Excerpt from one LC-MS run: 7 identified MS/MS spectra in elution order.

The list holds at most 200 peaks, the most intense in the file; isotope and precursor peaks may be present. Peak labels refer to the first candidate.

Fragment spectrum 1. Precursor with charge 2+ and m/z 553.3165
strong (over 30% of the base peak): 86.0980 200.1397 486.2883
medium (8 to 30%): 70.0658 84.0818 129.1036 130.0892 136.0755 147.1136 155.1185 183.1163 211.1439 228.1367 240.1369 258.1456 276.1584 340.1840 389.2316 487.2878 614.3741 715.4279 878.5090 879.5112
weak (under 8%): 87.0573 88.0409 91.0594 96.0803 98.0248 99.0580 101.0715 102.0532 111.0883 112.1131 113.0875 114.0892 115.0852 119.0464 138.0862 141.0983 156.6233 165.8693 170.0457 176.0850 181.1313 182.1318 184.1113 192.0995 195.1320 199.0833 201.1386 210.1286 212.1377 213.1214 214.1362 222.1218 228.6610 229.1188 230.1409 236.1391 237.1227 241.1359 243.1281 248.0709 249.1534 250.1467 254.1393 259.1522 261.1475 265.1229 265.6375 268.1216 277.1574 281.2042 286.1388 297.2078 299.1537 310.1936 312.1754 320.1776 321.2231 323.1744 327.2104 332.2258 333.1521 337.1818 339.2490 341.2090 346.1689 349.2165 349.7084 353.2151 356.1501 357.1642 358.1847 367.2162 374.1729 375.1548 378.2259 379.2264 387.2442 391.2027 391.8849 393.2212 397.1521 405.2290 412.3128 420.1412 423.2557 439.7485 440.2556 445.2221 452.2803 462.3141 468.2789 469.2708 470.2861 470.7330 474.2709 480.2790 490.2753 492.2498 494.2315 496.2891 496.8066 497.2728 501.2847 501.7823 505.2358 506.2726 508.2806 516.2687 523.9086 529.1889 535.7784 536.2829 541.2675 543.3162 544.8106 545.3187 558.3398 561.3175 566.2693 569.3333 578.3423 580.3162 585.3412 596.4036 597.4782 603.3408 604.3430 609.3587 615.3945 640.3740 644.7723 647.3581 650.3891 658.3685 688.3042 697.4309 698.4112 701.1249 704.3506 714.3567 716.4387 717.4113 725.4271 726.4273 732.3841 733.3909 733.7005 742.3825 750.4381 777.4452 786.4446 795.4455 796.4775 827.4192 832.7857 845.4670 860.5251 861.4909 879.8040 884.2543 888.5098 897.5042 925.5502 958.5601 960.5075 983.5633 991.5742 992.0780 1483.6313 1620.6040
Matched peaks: imm(P) 70.0658, imm(K-NH3) 84.0818, imm(L/I) 86.0980, a1 87.0573, imm(E) 102.0532, y1-H2O 129.1036, y1-NH3 130.0892, imm(Y) 136.0755, y1 147.1136, a2 200.1397, b2-H2O 210.1286, int PL 211.1439, b2 228.1367, int YT-CO 237.1227, y2-H2O 258.1456, y2-H2O 13C 259.1522, int YT 265.1229, y2 276.1584, int LY 277.1574, int PLE 340.1840, y6-H2O++ 349.2165, y6-NH3++ 349.7084, b3-NH3 374.1729, y3 389.2316, b3 391.2027, int YTK 393.2212, y7++ 439.7485, y4-H2O 468.2789, y4-NH3 469.2708, b8++ 480.2790, y4 486.2883, y4 13C 487.2878, int YTKP 490.2753, b4 492.2498, y8++ 496.2891, parent-NH3++ 544.8106, y5-H2O 596.4036, b5-NH3 603.3408, y5 614.3741, y6-H2O 697.4309, y6-NH3 698.4112, y6 715.4279, y6 13C 716.4387, b6 717.4113, y7-H2O 860.5251, y7-NH3 861.4909, y7 878.5090, y7 13C 879.5112, y8 991.5742
Rank 1: NLYTKPLEK, high, 99%
PTMs: none; Intensity explained: 63%; Bond coverage: 8 of 8; Protein match: pyruvate dehydrogenase (acetyl-transferring) (LOC100578735, A0A7M7H141); Measured neutral mass: 1104.618 Da; Stretches of unproven order: none

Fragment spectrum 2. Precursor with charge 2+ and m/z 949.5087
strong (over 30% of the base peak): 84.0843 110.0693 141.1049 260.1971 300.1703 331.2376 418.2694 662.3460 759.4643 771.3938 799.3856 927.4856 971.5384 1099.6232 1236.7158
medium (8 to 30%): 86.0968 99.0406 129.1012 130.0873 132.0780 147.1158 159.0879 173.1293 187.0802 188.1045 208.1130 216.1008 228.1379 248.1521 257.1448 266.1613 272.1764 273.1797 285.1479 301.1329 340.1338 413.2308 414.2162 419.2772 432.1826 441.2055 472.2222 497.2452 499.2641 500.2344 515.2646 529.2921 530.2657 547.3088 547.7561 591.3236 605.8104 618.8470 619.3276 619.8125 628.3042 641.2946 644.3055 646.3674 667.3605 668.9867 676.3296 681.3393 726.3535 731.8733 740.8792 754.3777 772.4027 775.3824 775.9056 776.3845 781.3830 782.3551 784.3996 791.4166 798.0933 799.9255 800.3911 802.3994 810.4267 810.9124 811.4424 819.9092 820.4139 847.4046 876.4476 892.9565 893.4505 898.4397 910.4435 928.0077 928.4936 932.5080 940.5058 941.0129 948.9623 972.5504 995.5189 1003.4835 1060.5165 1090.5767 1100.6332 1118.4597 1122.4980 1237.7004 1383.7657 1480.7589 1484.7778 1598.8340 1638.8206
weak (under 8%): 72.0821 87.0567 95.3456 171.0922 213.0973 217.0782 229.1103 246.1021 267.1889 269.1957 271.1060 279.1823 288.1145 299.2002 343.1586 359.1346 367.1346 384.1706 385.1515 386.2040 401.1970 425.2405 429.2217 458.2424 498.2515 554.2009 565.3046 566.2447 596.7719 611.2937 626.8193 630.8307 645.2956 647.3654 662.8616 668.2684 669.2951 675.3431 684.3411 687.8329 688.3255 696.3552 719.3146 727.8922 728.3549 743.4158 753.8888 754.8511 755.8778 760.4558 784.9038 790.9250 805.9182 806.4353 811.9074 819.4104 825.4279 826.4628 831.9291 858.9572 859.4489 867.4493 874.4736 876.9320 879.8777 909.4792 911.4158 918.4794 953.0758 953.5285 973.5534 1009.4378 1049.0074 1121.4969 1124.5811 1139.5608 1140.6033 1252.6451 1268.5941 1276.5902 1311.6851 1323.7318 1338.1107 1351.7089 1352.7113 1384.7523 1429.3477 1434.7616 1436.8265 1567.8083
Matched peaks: imm(V) 72.0821, imm(L/I) 86.0968, imm(N) 87.0567, imm(H) 110.0693, y1-H2O 129.1012, y1-NH3 130.0873, y1 147.1158, int NT-CO 188.1045, int NT 216.1008, int ES 217.0782, y2 260.1971, int HK 266.1613, a2 272.1764, int ESA 288.1145, b2 300.1703, int WN 301.1329, y3 331.2376, a3 386.2040, int ESAI 401.1970, int FHK 413.2308, b3 414.2162, y4 418.2694, y4 13C 419.2772, int PDLV 425.2405, y8-NH3++ 429.2217, b4-H2O 497.2452, b4-H2O 13C 498.2515, b4 515.2646, y5-H2O 529.2921, y5-NH3 530.2657, y5 547.3088, y11++ 618.8470, b10++ 626.8193, b5-H2O 644.3055, b5-NH3 645.2956, y6 646.3674, y6 13C 647.3654, b5 662.3460, b11-H2O++ 667.3605, b12-H2O++ 731.8733, b12++ 740.8792, y7 759.4643, y7 13C 760.4558, a6 771.3938, a6 13C 772.4027, b13-H2O++ 775.3824, b13-NH3++ 775.9056, b6-H2O 781.3830, b6-NH3 782.3551, b13++ 784.3996, b13++ 13C 784.9038, y14-H2O++ 790.9250, y14-NH3++ 791.4166, b6 799.3856, y14++ 799.9255, b6 13C 800.3911, b14-H2O++ 810.9124, b14++ 819.9092, b14++ 13C 820.4139, b15-H2O++ 867.4493, y8 874.4736, b15++ 876.4476, y15++ 892.9565, y15++ 13C 893.4505, b7-H2O 909.4792, b7-NH3 910.4435, b7 927.4856, b7 13C 928.4936, parent-H2O++ 940.5058, parent-H2O++ 13C 941.0129, y9-H2O 953.5285, y9 971.5384, y9 13C 972.5504, y9 13C2 973.5534, y10 1099.6232, y10 13C 1100.6332, b9-NH3 1122.4980, b9 1139.5608, y11 1236.7158, y11 13C 1237.7004, b10 1252.6451, a11 1323.7318, b11 1351.7089, b11 13C 1352.7113, y12 1383.7657, y12 13C 1384.7523, b12 1480.7589, y13 1484.7778, b13 1567.8083, y14 1598.8340, b14 1638.8206
Rank 1: LWNTFHKPDLVESAIK, high, 99%
PTMs: none; Intensity explained: 64%; Bond coverage: 15 of 15; Protein match: Aldose reductase (551968, A0A7M7RB96); Measured neutral mass: 1897.003 Da; Stretches of unproven order: none

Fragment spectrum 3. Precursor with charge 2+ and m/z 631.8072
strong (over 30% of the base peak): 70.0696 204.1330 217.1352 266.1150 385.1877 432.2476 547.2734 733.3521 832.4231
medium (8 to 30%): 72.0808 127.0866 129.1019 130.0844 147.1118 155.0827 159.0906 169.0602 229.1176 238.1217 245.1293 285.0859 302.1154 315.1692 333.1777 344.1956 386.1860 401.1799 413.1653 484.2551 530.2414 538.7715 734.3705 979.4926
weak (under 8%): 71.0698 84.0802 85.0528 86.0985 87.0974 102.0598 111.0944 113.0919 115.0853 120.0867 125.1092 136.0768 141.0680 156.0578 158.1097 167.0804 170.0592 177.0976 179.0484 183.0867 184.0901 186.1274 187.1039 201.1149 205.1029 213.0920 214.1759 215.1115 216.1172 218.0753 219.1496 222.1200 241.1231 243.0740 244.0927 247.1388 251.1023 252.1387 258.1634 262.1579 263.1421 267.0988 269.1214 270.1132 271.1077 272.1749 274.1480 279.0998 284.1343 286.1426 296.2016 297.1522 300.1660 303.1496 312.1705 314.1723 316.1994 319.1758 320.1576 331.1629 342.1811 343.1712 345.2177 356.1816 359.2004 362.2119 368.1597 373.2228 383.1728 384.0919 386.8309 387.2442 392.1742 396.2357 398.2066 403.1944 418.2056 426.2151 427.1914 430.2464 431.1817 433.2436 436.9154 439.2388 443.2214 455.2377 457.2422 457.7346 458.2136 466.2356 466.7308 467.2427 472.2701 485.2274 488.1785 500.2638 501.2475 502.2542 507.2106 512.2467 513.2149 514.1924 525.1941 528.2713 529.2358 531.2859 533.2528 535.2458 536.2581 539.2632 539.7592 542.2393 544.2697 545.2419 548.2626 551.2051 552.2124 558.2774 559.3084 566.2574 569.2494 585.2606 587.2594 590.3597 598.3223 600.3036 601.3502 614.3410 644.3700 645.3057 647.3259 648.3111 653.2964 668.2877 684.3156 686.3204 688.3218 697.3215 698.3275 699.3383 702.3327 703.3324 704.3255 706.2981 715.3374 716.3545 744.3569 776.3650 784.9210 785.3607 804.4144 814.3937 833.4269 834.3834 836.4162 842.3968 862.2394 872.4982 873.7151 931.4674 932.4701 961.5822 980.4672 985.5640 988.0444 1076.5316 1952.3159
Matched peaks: imm(V) 72.0808, imm(K-NH3) 84.0802, y1-H2O 129.1019, y1-NH3 130.0844, y1 147.1118, y2-NH3 187.1039, y2 204.1330, b4-H2O 413.1653, a5 502.2542, b5 530.2414, y9-NH3 716.3545
Rank 1: ESVDVASSGGGIGK, fairly high, 90%
PTMs: none; Intensity explained: 12%; Bond coverage: 3 of 13; Protein match: receptor protein-tyrosine kinase (LOC410369, A0A7M7MSB6); Measured neutral mass: 1261.600 Da; Stretches of unproven order: E1-V5, A6-I12

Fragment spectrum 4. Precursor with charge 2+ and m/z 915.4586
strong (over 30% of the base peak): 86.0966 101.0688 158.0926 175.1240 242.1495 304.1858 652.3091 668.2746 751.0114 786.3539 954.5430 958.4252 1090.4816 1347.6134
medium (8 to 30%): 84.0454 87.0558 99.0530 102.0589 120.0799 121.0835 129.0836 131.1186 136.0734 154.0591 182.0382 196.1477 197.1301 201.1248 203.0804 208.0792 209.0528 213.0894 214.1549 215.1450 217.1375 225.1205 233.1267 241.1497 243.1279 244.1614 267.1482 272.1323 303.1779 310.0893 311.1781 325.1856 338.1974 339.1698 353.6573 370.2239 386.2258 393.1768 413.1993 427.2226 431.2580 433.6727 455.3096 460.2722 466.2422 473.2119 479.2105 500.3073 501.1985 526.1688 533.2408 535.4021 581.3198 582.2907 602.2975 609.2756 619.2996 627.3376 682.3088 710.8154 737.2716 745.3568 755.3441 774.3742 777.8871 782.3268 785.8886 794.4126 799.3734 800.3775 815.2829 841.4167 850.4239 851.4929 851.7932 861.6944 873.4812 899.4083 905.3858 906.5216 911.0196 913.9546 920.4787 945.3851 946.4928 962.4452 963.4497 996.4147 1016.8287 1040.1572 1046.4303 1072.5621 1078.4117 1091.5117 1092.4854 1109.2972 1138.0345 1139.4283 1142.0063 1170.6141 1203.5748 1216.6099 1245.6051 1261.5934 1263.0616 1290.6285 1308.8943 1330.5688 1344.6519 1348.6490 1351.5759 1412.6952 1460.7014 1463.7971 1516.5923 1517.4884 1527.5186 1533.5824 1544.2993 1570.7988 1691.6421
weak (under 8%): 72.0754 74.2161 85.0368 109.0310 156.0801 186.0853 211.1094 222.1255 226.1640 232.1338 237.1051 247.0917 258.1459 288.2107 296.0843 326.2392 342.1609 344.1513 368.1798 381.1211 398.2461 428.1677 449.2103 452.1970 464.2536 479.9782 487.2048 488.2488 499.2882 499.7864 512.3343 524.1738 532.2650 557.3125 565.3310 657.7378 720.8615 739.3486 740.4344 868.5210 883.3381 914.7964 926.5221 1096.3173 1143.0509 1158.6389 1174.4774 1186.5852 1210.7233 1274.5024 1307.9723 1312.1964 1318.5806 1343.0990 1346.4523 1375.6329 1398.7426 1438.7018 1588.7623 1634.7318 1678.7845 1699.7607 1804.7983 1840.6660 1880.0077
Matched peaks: imm(Q-NH3) 84.0454, imm(L/I) 86.0966, imm(Q) 101.0688, imm(F) 120.0799, imm(Y) 136.0734, y1-NH3 158.0926, y1 175.1240, a2 214.1549, b2-NH3 225.1205, b2 242.1495, int IGS 258.1459, y2 303.1779, y3-NH3 449.2103, y3 466.2422, y7-NH3++ 473.2119, y9++ 602.2975, b6 627.3376, y5 652.3091, b7 740.4344, y6-NH3 782.3268, y13-H2O++ 785.8886, y13-NH3++ 786.3539, y6 799.3734, y6 13C 800.3775, y14-NH3++ 850.4239, b8-NH3 851.4929, b8 868.5210, y7-NH3 945.3851, y7 962.4452, y7 13C 963.4497, y8 1090.4816, y9-NH3 1186.5852, y9 1203.5748, y10 1290.6285, y11-NH3 1330.5688, y11 1347.6134, y12 1460.7014, y13-H2O 1570.7988, y13 1588.7623, y14-NH3 1699.7607
Rank 1: IQQIGSIQYFADYQR, high, 99%
PTMs: none; Intensity explained: 33%; Bond coverage: 12 of 14; Protein match: 4-aminobutyrate aminotransferase, mitochondrial isoform X2 (412177, A0A7M7R9N0); Measured neutral mass: 1828.903 Da; Stretches of unproven order: I1-Q2, A11-D12

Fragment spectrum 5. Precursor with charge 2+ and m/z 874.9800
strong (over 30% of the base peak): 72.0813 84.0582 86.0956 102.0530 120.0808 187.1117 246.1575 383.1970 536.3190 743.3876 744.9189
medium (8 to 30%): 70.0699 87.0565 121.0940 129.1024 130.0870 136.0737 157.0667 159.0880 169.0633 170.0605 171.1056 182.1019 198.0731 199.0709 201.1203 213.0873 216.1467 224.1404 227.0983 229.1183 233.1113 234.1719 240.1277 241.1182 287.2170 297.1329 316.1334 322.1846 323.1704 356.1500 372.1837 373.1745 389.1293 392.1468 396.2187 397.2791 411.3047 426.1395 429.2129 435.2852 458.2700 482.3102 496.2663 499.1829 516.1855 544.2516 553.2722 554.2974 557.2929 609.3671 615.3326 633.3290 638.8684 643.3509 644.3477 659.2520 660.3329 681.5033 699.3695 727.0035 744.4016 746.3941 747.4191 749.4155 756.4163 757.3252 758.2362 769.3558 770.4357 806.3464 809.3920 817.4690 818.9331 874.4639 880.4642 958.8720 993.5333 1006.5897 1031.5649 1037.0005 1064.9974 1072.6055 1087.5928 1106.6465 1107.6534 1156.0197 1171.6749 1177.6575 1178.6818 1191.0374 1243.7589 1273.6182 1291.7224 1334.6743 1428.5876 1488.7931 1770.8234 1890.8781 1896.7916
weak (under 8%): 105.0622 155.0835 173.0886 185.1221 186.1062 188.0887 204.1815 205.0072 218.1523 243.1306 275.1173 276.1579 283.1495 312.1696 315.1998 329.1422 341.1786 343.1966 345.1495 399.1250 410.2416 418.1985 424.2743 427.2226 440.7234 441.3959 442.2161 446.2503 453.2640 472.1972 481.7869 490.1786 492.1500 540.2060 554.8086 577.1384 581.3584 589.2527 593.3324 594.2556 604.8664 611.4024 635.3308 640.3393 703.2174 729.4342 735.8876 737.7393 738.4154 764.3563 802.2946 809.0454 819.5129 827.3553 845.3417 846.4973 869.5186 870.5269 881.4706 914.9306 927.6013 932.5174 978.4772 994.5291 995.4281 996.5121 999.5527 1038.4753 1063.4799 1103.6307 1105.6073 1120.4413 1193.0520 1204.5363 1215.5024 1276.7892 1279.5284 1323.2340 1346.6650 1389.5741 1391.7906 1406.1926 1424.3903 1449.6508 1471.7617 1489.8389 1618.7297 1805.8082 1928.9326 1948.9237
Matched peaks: imm(V) 72.0813, imm(L/I) 86.0956, imm(F) 120.0808, y2 246.1575, int VALI 397.2791, y8++ 440.7234, int PDVAL 496.2663, b5-H2O 554.2974, y5 557.2929, y12++ 638.8684, b6 643.3509, b6 13C 644.3477, y14-H2O++ 735.8876, b7-H2O 738.4154, y7 743.3876, y7 13C 744.4016, y14++ 744.9189, b7 756.4163, b8 869.5186, y8 880.4642, y8 13C 881.4706, y9 993.5333, y9 13C 994.5291, b9 1006.5897, b10-H2O 1087.5928, b10 1105.6073, y10 1106.6465, y10 13C 1107.6534, y11 1177.6575, b12 1291.7224, y13 1391.7906, y14-NH3 1471.7617, y14 1488.7931
Rank 1: IFPDVALIHVSVPDAR, fairly high, 90%
PTMs: none; Intensity explained: 27%; Bond coverage: 12 of 15; Protein match: Uncharacterized protein LOC409179 (409179, A0A7M7R3E7); Measured neutral mass: 1747.945 Da; Stretches of unproven order: I1-F2, P13-D14, A15-R16

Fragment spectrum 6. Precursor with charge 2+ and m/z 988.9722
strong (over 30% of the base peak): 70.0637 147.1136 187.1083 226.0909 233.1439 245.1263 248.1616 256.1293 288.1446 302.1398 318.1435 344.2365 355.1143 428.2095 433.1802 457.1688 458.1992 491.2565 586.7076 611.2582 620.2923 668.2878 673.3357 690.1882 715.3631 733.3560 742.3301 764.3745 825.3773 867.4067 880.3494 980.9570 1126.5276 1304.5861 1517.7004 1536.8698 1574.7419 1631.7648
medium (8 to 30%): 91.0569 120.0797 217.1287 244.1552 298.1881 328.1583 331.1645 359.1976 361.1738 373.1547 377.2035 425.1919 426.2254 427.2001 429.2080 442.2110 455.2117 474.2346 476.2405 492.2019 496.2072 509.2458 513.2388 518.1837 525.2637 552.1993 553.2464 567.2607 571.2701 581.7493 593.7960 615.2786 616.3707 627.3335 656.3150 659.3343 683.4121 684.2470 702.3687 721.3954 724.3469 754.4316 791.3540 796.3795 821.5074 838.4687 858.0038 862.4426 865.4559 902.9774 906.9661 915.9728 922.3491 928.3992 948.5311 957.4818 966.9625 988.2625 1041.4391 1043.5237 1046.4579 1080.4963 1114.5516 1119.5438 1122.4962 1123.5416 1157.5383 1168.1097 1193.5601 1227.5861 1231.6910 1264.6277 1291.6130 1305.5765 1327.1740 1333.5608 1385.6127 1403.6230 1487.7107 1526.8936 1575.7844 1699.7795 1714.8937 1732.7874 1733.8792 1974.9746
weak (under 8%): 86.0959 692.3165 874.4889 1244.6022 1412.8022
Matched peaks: imm(P) 70.0637, imm(L/I) 86.0959, imm(F) 120.0797, y1 147.1136, a2 217.1287, b2 245.1263, y2 248.1616, int PTG 256.1293, b3-H2O 328.1583, y3-H2O 359.1976, y3 377.2035, int PTGGN 427.2001, b5-H2O 442.2110, y4-NH3 474.2346, y4 491.2565, y8-H2O++ 513.2388, y5 620.2923, b7-NH3 656.3150, b7 673.3357, y11++ 702.3687, y6-H2O 715.3631, y6 733.3560, y7-H2O 862.4426, y8 1043.5237, b10-NH3 1080.4963, y9 1157.5383, b11-NH3 1227.5861, b11 1244.6022, y10 1304.5861, y10 13C 1305.5765, y12 1517.7004, y13 1574.7419, y14 1631.7648, y15 1732.7874
Rank 1: FPTGGNVFNYFIENETK, high, 99%
PTMs: none; Intensity explained: 33%; Bond coverage: 14 of 16; Protein match: Dynein beta chain, ciliary (LOC411894, A0A7M7IJG5); Measured neutral mass: 1975.930 Da; Stretches of unproven order: F1-P2, Y10-F11

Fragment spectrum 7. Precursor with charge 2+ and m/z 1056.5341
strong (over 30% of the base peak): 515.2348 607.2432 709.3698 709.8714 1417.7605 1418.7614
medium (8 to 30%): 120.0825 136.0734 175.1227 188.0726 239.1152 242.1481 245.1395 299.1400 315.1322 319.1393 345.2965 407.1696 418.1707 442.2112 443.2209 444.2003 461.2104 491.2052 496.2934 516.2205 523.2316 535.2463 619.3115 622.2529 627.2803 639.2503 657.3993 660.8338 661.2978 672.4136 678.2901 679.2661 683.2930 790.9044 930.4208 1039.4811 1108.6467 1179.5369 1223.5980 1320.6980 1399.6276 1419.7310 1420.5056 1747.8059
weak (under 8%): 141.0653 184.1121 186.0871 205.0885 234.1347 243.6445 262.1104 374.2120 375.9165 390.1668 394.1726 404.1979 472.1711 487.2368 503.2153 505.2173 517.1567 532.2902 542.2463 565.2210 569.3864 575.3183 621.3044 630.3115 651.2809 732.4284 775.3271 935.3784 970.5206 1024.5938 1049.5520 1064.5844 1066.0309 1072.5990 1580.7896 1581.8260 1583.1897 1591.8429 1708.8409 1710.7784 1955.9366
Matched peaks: imm(F) 120.0825, imm(Y) 136.0734, y1 175.1227, b3-H2O 239.1152, int NFG 319.1393, y3 374.2120, b4 404.1979, b5-H2O 443.2209, b5-NH3 444.2003, b5 461.2104, b6-NH3 515.2348, y11++ 660.8338, b7-NH3 678.2901, y12++ 709.3698, b8-NH3 775.3271, y13++ 790.9044, y9 1108.6467, y10 1223.5980, y11 1320.6980, y12 1417.7605, y12 13C 1418.7614, y13 1580.7896, y15 1708.8409
Rank 1: AANFGAYPPDLTYMILAQR, high, 99%
PTMs: none; Intensity explained: 41%; Bond coverage: 9 of 18; Protein match: Cytochrome c1 2, heme protein, mitochondrial-like (LOC113219091, A0A7M7MQK1); Measured neutral mass: 2111.054 Da; Stretches of unproven order: A1-F4, L11-L16, A17-Q18

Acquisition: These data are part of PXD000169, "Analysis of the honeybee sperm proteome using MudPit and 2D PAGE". The sample derives from Apis mellifera. enzyme=trypsin.